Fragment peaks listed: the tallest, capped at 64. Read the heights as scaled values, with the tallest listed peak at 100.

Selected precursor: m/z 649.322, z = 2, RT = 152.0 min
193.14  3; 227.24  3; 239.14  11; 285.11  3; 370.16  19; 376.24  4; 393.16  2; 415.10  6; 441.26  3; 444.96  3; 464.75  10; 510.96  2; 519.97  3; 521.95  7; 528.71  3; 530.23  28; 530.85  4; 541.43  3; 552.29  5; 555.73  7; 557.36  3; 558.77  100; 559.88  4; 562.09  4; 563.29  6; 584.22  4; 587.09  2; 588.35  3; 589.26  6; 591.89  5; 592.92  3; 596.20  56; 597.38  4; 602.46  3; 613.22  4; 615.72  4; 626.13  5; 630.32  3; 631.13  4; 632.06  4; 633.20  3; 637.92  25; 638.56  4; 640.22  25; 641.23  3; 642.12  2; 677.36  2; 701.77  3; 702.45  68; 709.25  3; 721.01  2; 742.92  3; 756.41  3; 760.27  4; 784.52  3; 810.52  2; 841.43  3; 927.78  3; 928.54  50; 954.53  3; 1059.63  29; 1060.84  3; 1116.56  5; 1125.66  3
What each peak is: 702.45 -> b4, 596.20 -> y5, 928.54 -> b6, 1059.63 -> b7, 640.22 -> precursor-H2O++, 370.16 -> y3, 239.14 -> y2, 589.26 -> b3, 1116.56 -> b8, 597.38 -> y5 isotope, 709.25 -> y6
Interpretation: [TMT6plex]-LMDLPEMGY (prob. 98%)
Formula: C55[13C]4H93N10[15N]O17S2; Monoisotopic mass: 1296.6297 Da; Intensity explained: 45%; Bonds covered: 5 of 8; Protein match: Fatty acyl-CoA synthetase A (PAPYR_5123, A0ABQ8UKW5); Residues: 482-490; Organism: Paratrimastix pyriformis; Neutral mass: 1296.629 Da; Residues whose order the peaks leave open: L1-D3, P5-E6

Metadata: Sampled organism(s): Paratrimastix pyriformis. Recorded for this sample: material: cells; tmt channels: differential centrifugation subcellular fractions (LOPIT). Proteins were subjected to digestion with trypsin. Data were collected with CID fragmentation on Orbitrap Fusion. Fragment masses are of low resolution, good to about 0.5 m/z.